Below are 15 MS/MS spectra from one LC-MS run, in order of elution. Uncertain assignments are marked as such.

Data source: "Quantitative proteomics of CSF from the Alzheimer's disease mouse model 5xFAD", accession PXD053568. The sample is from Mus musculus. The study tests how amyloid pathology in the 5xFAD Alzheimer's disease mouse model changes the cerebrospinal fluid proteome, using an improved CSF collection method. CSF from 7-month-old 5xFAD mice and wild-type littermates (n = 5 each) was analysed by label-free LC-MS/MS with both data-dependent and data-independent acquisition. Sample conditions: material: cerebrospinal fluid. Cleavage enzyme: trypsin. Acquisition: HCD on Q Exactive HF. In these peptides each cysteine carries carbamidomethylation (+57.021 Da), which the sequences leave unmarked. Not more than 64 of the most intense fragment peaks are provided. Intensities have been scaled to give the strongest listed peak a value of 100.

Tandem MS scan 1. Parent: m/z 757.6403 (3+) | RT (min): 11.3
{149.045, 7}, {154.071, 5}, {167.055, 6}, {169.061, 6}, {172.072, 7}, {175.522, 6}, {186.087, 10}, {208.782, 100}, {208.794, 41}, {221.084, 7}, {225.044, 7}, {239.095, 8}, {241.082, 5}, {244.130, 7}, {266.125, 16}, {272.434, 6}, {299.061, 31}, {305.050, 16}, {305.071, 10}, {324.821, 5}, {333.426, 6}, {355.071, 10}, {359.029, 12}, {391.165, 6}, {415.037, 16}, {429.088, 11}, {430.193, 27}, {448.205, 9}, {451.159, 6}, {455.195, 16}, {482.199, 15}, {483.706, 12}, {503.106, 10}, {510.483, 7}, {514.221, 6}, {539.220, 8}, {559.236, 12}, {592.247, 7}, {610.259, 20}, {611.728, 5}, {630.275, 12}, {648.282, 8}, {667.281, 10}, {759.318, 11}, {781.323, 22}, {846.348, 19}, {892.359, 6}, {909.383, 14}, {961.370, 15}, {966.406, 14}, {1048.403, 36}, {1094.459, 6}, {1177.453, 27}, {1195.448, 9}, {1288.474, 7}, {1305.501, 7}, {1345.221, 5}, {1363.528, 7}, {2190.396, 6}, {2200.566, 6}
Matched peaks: -
Interpretation: unknown

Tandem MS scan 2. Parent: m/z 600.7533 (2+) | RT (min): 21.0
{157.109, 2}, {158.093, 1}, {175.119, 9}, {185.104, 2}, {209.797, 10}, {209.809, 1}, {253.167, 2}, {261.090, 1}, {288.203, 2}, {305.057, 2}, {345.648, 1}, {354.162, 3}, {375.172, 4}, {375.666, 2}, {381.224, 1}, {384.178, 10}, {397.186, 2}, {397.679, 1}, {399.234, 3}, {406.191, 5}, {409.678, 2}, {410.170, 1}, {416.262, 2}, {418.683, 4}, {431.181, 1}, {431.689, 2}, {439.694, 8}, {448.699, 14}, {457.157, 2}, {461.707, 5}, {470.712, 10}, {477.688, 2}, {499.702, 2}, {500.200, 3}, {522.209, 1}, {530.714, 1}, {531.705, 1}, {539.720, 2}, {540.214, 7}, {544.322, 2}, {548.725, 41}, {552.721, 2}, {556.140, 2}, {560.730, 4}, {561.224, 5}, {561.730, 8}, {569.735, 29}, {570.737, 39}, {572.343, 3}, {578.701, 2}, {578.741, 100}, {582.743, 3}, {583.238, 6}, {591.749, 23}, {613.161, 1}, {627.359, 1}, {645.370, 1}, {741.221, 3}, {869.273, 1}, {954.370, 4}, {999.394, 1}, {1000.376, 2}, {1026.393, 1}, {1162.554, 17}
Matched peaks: 591.749 parent-H2O^2, 470.712 y7^2, 175.119 y1, 461.707 y7-H2O^2, 399.234 y3-NH3, 556.140 b4, 157.109 y1-H2O, 416.262 y3, 288.203 y2, 544.322 y4, 627.359 y5-H2O, 645.370 y5, 1026.393 b8, 158.093 y1-NH3, 261.090 b2
Interpretation: MEEQTQQIR, carrying a calcium ion in place of two protons (+37.947 Da) at an undetermined site
Confidence: low

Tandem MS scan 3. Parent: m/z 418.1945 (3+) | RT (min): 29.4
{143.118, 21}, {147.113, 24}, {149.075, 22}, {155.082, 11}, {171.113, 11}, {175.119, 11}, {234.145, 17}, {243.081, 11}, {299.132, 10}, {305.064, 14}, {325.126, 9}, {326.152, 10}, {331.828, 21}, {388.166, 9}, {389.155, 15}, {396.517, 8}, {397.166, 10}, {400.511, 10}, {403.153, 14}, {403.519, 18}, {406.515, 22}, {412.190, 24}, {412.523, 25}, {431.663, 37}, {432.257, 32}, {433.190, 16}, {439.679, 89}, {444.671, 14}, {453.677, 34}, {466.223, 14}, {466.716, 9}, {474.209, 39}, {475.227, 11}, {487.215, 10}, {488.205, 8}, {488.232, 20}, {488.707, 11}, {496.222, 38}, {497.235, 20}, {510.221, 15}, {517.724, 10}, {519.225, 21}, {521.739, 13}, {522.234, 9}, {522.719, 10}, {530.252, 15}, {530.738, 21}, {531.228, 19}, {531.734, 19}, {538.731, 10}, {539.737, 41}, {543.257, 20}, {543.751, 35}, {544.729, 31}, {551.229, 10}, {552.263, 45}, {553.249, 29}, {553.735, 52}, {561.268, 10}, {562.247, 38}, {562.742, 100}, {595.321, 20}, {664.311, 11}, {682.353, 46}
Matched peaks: 553.735 b9^2, 552.263 y9-H2O^2, 453.677 b7^2, 544.729 b9-H2O^2, 412.523 parent-NH3^3, 147.113 y1, 412.190 parent-H2O^3, 331.828 y8^3, 497.235 y8^2, 488.232 y8-H2O^2, 234.145 y2, 510.221 b8^2, 403.153 b6^2, 444.671 b7-H2O^2, 243.081 b2-NH3, 561.268 y9^2, 397.166 b3
Interpretation: MQHLEQTLSK, carrying a calcium ion in place of two protons (+37.947 Da) at an undetermined site
Confidence: fairly high

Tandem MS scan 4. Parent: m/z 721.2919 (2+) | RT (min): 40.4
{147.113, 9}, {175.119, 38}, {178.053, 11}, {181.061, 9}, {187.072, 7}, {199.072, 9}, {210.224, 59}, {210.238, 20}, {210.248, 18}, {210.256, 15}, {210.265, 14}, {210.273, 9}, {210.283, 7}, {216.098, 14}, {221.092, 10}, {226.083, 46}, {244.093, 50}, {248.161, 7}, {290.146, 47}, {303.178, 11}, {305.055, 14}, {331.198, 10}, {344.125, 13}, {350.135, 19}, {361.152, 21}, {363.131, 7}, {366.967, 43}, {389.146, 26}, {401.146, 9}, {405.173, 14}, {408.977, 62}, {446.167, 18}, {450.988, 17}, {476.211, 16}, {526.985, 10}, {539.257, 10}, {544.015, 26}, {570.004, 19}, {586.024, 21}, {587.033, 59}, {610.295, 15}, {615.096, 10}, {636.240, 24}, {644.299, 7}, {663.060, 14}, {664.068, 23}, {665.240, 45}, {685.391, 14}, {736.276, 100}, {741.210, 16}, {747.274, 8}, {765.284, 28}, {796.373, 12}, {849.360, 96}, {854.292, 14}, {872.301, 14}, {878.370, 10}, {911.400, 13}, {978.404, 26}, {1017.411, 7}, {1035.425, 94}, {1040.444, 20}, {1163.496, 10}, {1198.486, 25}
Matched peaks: 736.276 y6, 849.360 y7, 1035.425 y9, 244.093 b2, 226.083 b2-H2O, 665.240 y5, 389.146 b3-H2O, 978.404 y8, 1198.486 y10, 350.135 int. YGE, 446.167 b4-H2O, 216.098 a2, 147.113 y1, 1017.411 y9-H2O, 248.161 y2
Interpretation: ENYGELAD(-h2o)CCTK
Confidence: fairly high

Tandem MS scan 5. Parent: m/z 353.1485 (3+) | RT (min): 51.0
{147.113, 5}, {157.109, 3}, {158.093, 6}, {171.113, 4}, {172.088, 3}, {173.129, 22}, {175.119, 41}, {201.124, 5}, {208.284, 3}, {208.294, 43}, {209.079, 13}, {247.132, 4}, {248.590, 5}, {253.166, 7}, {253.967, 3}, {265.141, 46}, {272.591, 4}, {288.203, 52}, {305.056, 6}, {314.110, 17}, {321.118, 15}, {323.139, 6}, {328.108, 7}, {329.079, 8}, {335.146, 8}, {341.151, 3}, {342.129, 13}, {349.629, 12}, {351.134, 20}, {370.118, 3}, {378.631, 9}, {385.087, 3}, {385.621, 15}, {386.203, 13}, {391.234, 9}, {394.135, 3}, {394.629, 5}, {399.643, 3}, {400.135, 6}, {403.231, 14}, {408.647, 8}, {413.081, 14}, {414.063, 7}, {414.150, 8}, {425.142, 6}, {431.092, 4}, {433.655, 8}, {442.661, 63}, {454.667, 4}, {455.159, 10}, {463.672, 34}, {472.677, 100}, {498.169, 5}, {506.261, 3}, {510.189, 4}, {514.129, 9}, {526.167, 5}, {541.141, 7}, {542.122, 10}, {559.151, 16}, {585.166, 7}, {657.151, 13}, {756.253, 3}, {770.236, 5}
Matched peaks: 472.677 y8^2, 288.203 y2, 175.119 y1, 463.672 y8-H2O^2, 403.231 y3, 413.081 int. GAD(ca)M, 386.203 y3-NH3, 408.647 y6^2, 414.063 int. D(ca)ME, 158.093 y1-NH3, 400.135 y6-NH3^2, 498.169 a5, 526.167 b5, 770.236 b7, 171.113 b2, 399.643 y6-H2O^2, 157.109 y1-H2O
Interpretation: LGADMEDLR with a calcium ion in place of two protons (+37.947 Da) (unlocalised)
Confidence: fairly high

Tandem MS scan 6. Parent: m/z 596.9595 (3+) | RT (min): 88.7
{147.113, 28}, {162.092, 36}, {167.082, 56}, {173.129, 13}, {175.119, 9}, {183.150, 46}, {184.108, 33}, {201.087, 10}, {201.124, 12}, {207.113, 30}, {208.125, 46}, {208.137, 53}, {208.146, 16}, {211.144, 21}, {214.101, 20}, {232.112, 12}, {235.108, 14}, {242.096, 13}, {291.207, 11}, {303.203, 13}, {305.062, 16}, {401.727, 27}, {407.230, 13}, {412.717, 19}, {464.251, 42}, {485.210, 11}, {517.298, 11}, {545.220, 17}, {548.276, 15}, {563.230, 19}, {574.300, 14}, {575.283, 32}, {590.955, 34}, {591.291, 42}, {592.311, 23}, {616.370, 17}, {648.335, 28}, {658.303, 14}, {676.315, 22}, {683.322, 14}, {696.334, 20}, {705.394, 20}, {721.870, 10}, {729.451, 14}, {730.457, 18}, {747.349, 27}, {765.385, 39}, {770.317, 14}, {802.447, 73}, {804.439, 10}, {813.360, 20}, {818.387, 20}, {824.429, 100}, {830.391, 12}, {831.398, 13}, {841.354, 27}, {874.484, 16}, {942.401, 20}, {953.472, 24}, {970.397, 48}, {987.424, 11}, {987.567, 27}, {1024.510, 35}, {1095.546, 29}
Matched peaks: 802.447 y7, 970.397 b9-NH3, 183.150 int. PI-CO, 591.291 parent-H2O^3 iso1, 464.251 y4, 765.385 y14^2, 1024.510 y9, 590.955 parent-H2O^3, 575.283 y5-NH3, 207.113 int. SF-CO, 1095.546 y10, 147.113 y1, 648.335 y12^2, 747.349 b7-H2O, 401.727 y7^2, 953.472 y8, 592.311 y5, 676.315 b6-H2O, 211.144 int. PI, 818.387 b8-H2O, 705.394 y6, 563.230 b5-H2O, 548.276 y10^2, 235.108 int. SF, 173.129 int. SL-CO, 242.096 b2-H2O, 407.230 y3, 201.124 int. SL, 232.112 a2, 987.424 b9, 721.870 y13^2
Interpretation: QMSFSLAAEPIQGPYK plus a sodium ion in place of a proton (+21.982 Da), site not determined
Confidence: fairly high

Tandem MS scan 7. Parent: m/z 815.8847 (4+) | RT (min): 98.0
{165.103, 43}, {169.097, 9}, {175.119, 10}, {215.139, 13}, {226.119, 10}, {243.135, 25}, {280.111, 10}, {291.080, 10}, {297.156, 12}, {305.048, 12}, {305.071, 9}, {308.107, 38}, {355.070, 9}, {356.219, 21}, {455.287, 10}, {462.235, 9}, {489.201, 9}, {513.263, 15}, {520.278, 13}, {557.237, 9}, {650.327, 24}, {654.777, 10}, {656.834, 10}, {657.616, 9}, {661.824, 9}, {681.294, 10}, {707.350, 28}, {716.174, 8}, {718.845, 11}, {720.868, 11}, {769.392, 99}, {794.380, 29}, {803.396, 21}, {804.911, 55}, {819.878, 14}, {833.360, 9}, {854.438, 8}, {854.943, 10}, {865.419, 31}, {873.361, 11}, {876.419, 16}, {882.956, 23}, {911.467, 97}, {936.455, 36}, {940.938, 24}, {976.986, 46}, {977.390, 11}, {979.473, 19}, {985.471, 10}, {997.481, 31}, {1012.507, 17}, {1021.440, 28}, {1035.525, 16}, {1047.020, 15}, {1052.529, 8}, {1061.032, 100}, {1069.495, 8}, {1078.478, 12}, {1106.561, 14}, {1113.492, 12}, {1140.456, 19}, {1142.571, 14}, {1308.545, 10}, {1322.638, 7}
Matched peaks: -
Interpretation: none found

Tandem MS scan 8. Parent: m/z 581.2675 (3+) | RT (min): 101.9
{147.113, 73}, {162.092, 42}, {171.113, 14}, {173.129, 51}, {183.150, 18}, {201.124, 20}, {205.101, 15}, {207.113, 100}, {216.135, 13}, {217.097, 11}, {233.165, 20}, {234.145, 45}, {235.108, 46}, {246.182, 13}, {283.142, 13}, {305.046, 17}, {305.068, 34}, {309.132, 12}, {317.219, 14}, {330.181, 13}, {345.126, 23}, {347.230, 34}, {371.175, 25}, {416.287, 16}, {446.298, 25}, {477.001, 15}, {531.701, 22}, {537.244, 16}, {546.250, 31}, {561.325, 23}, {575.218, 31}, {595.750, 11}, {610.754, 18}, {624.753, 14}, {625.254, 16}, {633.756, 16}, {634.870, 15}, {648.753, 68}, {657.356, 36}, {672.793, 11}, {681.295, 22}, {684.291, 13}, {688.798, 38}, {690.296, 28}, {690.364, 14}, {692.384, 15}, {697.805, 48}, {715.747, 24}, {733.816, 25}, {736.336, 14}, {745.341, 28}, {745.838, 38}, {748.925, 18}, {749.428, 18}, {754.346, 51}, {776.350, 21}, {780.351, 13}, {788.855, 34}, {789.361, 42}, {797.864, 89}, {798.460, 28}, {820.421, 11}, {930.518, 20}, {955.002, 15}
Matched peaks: 207.113 a2, 797.864 y14^2, 147.113 y1, 754.346 y13^2, 173.129 int. SI-CO, 697.805 y12^2, 235.108 b2, 234.145 y2, 789.361 y14-H2O^2 iso1, 688.798 y12-H2O^2, 745.838 y13-NH3^2, 788.855 y14-H2O^2, 347.230 y3, 745.341 y13-H2O^2, 446.298 y4, 561.325 y5, 201.124 int. SI, 690.364 y6, 216.135 y2-H2O, 330.181 b3-H2O, 217.097 b2-H2O
Interpretation: FSISTDYSLEDVLSK with a calcium ion in place of two protons (+37.947 Da) (unlocalised)
Confidence: fairly high

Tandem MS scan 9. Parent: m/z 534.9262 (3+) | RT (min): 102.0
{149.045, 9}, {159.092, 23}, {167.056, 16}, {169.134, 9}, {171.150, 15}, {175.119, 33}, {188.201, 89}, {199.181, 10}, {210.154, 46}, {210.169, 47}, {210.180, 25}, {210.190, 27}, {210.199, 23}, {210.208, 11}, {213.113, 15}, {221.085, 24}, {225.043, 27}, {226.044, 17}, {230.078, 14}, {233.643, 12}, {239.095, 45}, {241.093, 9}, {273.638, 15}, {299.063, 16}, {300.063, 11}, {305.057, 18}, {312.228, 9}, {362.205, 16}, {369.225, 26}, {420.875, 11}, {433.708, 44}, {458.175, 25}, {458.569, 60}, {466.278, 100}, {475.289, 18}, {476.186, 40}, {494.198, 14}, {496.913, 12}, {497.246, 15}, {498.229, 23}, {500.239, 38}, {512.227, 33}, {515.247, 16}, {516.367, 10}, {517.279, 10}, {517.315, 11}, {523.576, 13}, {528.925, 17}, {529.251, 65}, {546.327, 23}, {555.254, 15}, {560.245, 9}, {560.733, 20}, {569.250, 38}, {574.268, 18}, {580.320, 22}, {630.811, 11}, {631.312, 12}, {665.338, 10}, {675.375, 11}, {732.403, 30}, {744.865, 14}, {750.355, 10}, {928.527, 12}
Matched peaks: 466.278 y4, 529.251 parent-NH3^3, 458.569 y11^3, 175.119 y1, 369.225 y3, 159.092 immonium W, 580.320 y5, 574.268 y9^2, 528.925 parent-H2O^3, 497.246 y12^3 iso1, 744.865 y12^2, 230.078 b2, 496.913 y12^3, 233.643 y4^2, 631.312 y10^2 iso1, 630.811 y10^2, 420.875 y10^3
Interpretation: NDLLTWIENPPPR + a calcium ion in place of two protons (+37.947 Da) (site open)
Confidence: fairly high

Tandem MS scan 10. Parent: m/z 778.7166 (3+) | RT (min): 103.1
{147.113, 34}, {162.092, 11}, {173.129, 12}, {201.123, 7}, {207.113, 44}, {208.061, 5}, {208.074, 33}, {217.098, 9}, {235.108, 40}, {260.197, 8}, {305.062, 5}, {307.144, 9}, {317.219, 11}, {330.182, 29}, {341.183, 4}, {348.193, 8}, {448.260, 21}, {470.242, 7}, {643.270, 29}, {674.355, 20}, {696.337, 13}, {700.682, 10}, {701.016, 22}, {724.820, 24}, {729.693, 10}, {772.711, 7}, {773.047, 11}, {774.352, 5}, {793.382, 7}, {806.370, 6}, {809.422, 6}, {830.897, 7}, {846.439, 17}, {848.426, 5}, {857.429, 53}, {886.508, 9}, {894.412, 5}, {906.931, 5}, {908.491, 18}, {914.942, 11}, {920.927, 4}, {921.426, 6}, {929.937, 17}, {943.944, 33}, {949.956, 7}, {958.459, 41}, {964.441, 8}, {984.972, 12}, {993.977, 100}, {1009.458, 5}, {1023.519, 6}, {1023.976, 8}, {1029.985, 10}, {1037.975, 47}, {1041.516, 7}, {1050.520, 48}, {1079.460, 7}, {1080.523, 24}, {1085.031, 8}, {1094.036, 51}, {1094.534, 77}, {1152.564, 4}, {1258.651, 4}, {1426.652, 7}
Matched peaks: 993.977 y17^2, 1094.534 y19^2 iso1, 857.429 y14^2, 1094.036 y19^2, 1050.520 y18^2, 1037.975 b18^2, 207.113 a2, 958.459 y16^2, 235.108 b2, 147.113 y1, 943.944 b16^2, 330.182 b3-H2O, 724.820 b12^2, 701.016 y18^3 iso1, 448.260 y4, 674.355 y6, 984.972 y17-H2O^2, 173.129 int. SI-CO, 317.219 y3, 914.942 y15^2, 773.047 parent-NH3^3, 700.682 y18^3, 729.693 y19^3, 886.508 y8, 217.098 b2-H2O, 348.193 b3, 1085.031 y19-H2O^2, 260.197 y2, 830.897 b14^2, 201.123 int. SI, 1041.516 y18-H2O^2, 772.711 parent-H2O^3, 1023.519 y9, 1009.458 b17^2, 848.426 y14-H2O^2, 774.352 b13^2, 1152.564 y10
Interpretation: FSIASDYRLEEDVLPEMGIK with a sodium ion in place of a proton (+21.982 Da) (unlocalised)
Confidence: fairly high

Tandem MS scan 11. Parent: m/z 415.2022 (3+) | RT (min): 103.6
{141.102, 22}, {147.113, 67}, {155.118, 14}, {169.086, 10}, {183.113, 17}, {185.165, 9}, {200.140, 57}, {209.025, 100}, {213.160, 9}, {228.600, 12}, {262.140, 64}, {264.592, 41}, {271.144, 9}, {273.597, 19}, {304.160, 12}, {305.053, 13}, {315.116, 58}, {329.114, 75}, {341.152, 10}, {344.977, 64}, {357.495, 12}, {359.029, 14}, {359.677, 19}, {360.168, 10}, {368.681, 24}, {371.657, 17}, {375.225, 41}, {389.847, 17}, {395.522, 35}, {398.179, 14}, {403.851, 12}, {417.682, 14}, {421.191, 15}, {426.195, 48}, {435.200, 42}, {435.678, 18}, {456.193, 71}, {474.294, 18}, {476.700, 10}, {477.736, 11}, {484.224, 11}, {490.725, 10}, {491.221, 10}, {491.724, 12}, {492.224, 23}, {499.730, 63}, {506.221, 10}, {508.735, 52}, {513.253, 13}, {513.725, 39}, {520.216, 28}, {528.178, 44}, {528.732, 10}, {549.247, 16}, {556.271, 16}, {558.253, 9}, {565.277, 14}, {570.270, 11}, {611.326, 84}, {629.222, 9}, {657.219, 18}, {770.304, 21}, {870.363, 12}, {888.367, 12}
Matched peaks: 147.113 y1, 262.140 y2, 499.730 y8-H2O^2, 200.140 a2, 508.735 y8^2, 426.195 y7-H2O^2, 528.178 b4, 435.200 y7^2, 375.225 y3, 770.304 b6, 474.294 y4, 657.219 b5, 556.271 y9-H2O^2, 565.277 y9^2, 629.222 a5
Interpretation: NLFDELVLDK + a calcium ion in place of two protons (+37.947 Da) (site open)
Confidence: fairly high

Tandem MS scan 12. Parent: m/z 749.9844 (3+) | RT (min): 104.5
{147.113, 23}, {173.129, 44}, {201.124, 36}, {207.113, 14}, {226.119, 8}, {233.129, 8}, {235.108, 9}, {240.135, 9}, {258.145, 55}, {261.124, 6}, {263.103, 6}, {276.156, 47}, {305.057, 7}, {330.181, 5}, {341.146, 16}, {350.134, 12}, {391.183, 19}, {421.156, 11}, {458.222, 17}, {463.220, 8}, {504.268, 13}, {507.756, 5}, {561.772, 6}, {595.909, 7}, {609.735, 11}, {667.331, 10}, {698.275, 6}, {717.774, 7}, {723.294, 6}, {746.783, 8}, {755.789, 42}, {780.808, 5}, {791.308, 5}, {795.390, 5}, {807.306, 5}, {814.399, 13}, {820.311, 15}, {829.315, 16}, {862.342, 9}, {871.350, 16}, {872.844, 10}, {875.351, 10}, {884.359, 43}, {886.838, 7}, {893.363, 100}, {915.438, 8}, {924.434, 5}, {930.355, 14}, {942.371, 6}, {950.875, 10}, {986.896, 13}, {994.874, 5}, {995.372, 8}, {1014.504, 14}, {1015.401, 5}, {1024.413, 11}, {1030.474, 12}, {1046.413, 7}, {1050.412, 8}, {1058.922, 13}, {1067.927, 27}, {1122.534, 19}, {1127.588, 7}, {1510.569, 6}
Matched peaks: 893.363 y14^2, 258.145 y2-H2O, 276.156 y2, 173.129 a2, 884.359 y14-H2O^2, 201.124 b2, 1067.927 y17^2, 147.113 y1, 391.183 y3, 341.146 int. DPQ, 207.113 int. SF-CO, 814.399 y6, 1058.922 y17-H2O^2, 504.268 y4, 350.134 int. SFD, 1030.474 y8, 1024.413 y16^2, 667.331 y5, 950.875 y15^2, 235.108 int. SF, 463.220 b4, 226.119 int. PQ, 263.103 int. FD, 780.808 y12^2, 330.181 b3-H2O, 1015.401 y16-H2O^2
Interpretation: ISFDPQDTFESEFYLDEK + a potassium ion in place of a proton (+37.956 Da) (site open)
Confidence: fairly high

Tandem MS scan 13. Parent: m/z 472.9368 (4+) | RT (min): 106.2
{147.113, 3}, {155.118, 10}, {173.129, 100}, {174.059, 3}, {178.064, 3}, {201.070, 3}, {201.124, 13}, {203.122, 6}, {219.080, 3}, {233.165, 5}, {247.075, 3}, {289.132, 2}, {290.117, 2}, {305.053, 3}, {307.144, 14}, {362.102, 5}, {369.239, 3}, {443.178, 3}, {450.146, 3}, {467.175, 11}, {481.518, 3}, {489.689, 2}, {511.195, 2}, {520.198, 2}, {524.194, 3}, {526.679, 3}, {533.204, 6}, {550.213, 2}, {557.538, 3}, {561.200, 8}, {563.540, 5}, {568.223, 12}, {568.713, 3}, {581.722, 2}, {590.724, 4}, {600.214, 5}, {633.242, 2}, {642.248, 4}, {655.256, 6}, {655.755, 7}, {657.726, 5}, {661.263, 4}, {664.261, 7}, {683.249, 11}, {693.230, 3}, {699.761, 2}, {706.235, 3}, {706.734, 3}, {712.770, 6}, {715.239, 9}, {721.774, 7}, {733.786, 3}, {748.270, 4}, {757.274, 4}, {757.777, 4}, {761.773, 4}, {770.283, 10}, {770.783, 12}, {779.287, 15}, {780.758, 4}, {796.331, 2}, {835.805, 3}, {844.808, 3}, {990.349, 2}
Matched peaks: -
Interpretation: unknown

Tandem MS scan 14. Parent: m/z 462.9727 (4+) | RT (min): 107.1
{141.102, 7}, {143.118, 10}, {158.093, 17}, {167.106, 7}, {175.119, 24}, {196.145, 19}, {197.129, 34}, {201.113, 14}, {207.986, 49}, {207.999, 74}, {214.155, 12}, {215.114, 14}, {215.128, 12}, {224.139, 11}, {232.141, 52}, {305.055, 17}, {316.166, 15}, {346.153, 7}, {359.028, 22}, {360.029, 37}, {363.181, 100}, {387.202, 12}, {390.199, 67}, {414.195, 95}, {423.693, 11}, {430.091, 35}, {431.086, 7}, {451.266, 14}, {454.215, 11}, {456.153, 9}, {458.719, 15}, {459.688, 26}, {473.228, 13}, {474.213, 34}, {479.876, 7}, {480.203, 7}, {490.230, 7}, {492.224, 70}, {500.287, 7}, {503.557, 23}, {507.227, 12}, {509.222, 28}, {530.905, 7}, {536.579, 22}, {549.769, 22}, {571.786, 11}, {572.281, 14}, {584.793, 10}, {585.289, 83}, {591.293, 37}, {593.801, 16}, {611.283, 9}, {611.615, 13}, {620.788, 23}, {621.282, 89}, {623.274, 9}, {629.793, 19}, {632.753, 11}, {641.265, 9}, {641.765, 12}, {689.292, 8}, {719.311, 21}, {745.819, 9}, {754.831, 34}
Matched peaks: 363.181 y3, 492.224 y4, 232.141 y2, 591.293 y5, 754.831 y13^2, 474.213 y4-H2O, 175.119 y1, 719.311 y12^2, 158.093 y1-NH3, 458.719 parent-NH3^4, 215.114 y2-NH3, 451.266 b5-H2O, 214.155 a2, 641.765 y10^2 iso1, 224.139 b2-H2O, 632.753 y10-NH3^2, 745.819 y13-H2O^2, 641.265 y10^2, 346.153 y3-NH3
Interpretation: QLVAGVNYFLDVEMGR + a calcium ion in place of two protons (+37.947 Da) (site open)
Confidence: fairly high

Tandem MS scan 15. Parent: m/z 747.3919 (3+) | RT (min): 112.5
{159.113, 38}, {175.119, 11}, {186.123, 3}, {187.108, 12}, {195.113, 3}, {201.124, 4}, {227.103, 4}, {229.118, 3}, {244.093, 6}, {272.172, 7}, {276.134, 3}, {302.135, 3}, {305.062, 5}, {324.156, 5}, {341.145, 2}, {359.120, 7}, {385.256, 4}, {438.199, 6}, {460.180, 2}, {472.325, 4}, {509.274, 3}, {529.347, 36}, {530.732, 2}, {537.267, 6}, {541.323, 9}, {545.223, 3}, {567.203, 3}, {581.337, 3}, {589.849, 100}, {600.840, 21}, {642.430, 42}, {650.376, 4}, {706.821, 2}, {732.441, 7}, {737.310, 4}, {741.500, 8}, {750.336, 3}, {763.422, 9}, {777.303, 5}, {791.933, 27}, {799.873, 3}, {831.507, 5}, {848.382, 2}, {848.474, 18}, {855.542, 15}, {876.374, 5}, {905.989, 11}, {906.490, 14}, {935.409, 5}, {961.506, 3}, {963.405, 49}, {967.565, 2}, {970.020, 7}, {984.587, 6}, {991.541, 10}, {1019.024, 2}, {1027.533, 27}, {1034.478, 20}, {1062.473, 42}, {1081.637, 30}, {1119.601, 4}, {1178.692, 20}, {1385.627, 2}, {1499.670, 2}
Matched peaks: 589.849 y11^2, 963.405 b9, 1062.473 b10, 642.430 y6, 159.113 a2, 529.347 y5, 1081.637 y10, 1027.533 y19^2, 791.933 y15^2, 1178.692 y11, 1034.478 a10, 848.474 y16^2, 855.542 y8, 906.490 y17^2 iso1, 187.108 b2, 905.989 y17^2, 175.119 y1, 763.422 y14^2, 541.323 y10^2, 741.500 y7, 970.020 y18^2, 359.120 int. DQD, 244.093 int. DQ, 984.587 y9, 537.267 int. PPENV, 438.199 int. PPEN, 935.409 a9, 324.156 int. PPE, 472.325 y4, 227.103 int. PE, 201.124 int. DL-CO, 961.506 y18-NH3^2, 229.118 int. DL, 302.135 b3, 195.113 int. PP, 545.223 b5, 581.337 y11-NH3^2, 1499.670 b14, 1019.024 y19-NH3^2, 341.145 int. PEN, 1385.627 b13, 967.565 y9-NH3
Interpretation: SVDQDLGPEVPPENVLGALLR, carrying a sodium ion in place of a proton (+21.982 Da) at an undetermined site
Confidence: fairly high